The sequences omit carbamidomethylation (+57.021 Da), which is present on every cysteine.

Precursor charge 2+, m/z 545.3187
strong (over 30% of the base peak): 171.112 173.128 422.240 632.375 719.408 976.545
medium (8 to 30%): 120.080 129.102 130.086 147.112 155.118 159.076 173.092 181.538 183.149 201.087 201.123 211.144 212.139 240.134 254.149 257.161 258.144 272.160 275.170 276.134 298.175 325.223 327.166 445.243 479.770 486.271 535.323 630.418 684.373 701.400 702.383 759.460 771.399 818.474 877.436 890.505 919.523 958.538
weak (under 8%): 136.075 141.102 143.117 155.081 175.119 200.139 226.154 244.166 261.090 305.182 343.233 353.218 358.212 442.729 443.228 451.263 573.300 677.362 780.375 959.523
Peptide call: IGTVSPLFQK
ID confidence: confident, 99%
Monoisotopic mass: 1088.6230 Da
Mass error: -0.1 ppm
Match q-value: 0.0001
Source protein: Methionine--tRNA ligase, cytoplasmic (Mars1, Q68FL6)
Location: 797-806
Observed mass: 1088.623 Da
Labelled peaks: 147.112 -> y1 | 275.170 -> y2 | 422.240 -> y3 | 535.323 -> y4 | 632.375 -> y5 | 719.408 -> y6 | 818.474 -> y7 | 919.523 -> y8 | 976.545 -> y9 | 171.112 -> b2 | 272.160 -> b3 | 129.102 -> y1-H2O | 130.086 -> y1-NH3 | 257.161 -> y2-H2O | 258.144 -> y2-NH3 | 701.400 -> y6-H2O | 702.383 -> y6-NH3 | 451.263 -> y8-H2O^2 | 958.538 -> y9-H2O | 959.523 -> y9-NH3 | 479.770 -> y9-H2O^2 | 254.149 -> b3-H2O | 353.218 -> b4-H2O | 143.117 -> a2 | 244.166 -> a3 | 159.076 -> int(GT) | 173.128 -> int(TV-CO) | 183.149 -> int(PL-CO) | 201.123 -> int(TV) | 211.144 -> int(PL) | 276.134 -> int(FQ) | 298.175 -> int(SPL) | 358.212 -> int(PLF) | 445.243 -> int(SPLF) | 486.271 -> int(PLFQ) | 120.080 -> F immonium

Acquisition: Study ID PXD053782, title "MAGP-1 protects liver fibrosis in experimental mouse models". The material is from Mus musculus. Experimental condition: material: liver extracellular matrix scaffold; genotype: wild type (Mfap2+/+ littermate); treatment: carbon tetrachloride (CCl4) injection; time: 8 weeks of CCl4; extract: decellularized insoluble matrix, in-solution digest. Cleavage enzyme: trypsin. Measured on LTQ Orbitrap Elite (HCD).